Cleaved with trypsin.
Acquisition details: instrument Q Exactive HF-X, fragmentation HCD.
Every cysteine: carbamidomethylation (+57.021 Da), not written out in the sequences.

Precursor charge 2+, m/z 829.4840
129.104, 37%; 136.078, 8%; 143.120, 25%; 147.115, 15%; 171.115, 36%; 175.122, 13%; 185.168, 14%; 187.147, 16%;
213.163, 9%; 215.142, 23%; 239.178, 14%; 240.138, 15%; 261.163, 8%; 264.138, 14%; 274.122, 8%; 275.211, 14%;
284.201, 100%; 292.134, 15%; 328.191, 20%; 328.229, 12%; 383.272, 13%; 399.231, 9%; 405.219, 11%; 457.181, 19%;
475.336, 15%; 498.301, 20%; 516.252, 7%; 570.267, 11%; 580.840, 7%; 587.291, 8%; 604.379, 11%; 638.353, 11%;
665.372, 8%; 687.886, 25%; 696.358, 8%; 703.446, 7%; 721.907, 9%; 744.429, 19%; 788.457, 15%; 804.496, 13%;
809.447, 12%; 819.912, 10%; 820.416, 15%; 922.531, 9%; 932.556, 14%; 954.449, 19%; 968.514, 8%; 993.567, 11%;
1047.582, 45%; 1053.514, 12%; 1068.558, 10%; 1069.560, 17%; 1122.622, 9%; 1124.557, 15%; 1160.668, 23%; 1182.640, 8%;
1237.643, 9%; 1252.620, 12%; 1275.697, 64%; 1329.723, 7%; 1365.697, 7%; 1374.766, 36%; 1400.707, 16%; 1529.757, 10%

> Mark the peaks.
* 147.115 = y1 +K
* 275.211 = y2 +K
* 475.336 = y4 +SI
* 604.379 = y5 +E
* 703.446 = y6 +V
* 804.496 = y7 +T
* 932.556 = y8 +Q
* 1047.582 = y9 +D
* 1160.668 = y10 +I
* 580.840 = y10++
* 1275.697 = y11 +D
* 638.353 = y11++
* 1374.766 = y12 +V
* 687.886 = y12++
* 744.429 = y13++ +I
* 171.115 = b2 +GI
* 284.201 = b3 +I
* 383.272 = b4 +V
* 498.301 = b5 +D
* 129.104 = y1-H2O
* 143.120 = a2
* 185.168 = int(IV-CO)
* 213.163 = int(IV)
* 328.191 = int(IVD)

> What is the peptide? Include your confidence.
GIIVDIDQTVESIKK
Confidence: 99%
Next best: none

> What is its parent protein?
Cell division protein FtsA (ftsA, A0AAW8RCV2, Carnobacterium divergens), residues 45 to 59.

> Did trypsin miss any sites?
1, after K14.